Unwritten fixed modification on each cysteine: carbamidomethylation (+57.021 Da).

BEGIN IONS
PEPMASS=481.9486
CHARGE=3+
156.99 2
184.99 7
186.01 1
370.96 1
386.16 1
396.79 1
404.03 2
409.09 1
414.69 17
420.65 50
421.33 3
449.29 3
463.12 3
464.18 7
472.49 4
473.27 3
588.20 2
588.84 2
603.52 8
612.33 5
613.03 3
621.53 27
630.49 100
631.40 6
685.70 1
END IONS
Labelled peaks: 630.49 = y(5), 621.53 = y(10)++, 184.99 = b(2)-NH3, 631.40 = y(5) M+1
Likeliest peptide: NSWNKALELLKK
Match confidence: fairly high
Modified residues: none; Formula: C66H110N18O18; Matched intensity: 54%; Cleavages seen: 2 of 11; Protein: Interferon-induced protein with tetratricopeptide repeats 5 (IFIT5, Q13325); Protein positions: 263-274

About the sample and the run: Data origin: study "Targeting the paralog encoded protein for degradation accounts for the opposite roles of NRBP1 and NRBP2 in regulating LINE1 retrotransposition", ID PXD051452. Sampled organism(s): Homo sapiens. CHAPS lysis, anti-NRBP1/2 or IgG immunoprecipitation on Protein G Dynabeads, 4–12% Bis-Tris gel, in-gel trypsin digestion; nanoLC C18 on LTQ Orbitrap XL (TOP5) or Orbitrap Elite (TOP25), data-dependent acquisition. Conditions of this sample: strain: MCF-7; material: cells; extract: immunoprecipitate, in-gel trypsin digest. The proteins were cleaved with trypsin. The fragment scans are low resolution (about ±0.5 m/z).